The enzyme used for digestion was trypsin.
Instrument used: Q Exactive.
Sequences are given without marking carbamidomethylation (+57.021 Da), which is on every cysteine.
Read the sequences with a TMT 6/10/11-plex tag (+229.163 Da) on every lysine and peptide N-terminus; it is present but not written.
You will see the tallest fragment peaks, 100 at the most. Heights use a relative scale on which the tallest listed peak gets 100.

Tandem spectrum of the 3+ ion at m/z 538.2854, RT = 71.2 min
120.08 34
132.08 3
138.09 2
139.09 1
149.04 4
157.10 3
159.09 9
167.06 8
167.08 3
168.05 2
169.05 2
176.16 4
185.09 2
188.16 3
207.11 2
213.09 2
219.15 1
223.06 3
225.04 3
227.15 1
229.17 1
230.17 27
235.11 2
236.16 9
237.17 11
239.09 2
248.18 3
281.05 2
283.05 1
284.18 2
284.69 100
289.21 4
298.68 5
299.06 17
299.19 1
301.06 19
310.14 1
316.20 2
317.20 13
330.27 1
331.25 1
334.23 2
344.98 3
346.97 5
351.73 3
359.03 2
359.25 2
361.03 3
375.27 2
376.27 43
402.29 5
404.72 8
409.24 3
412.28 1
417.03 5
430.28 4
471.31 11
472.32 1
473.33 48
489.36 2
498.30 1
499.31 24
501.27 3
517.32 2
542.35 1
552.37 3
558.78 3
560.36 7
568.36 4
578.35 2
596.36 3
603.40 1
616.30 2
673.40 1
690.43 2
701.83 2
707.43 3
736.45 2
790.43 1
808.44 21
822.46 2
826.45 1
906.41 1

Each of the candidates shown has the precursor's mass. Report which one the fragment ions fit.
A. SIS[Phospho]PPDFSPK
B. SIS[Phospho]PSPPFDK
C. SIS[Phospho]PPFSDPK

(A)
Per candidate, the matched b and y ions number 9 for A, 3 for B and 6 for C.

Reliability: secure, 99%
Fragment assignments: {"F immonium": 120.08, "internal SP-CO": 157.10, "internal SP-H2O": 167.08, "internal SP": 185.09, "internal FS-CO": 207.11, "internal PD": 213.09, "whole tag": 230.17, "internal FS": 235.11, "y2²⁺": 237.17, "a1": 289.21, "internal PPD": 310.14, "b1": 317.20, "y1-NH3": 359.25, "y1": 376.27, "a2": 402.29, "b2-H2O": 412.28, "b2": 430.28, "y2": 473.33, "b3-H3PO4": 499.31, "y3-H2O": 542.35, "y3": 560.36, "b4-H3PO4": 596.36, "y4": 707.43, "b6-H3PO4": 808.44, "y5": 822.46, "b6": 906.41}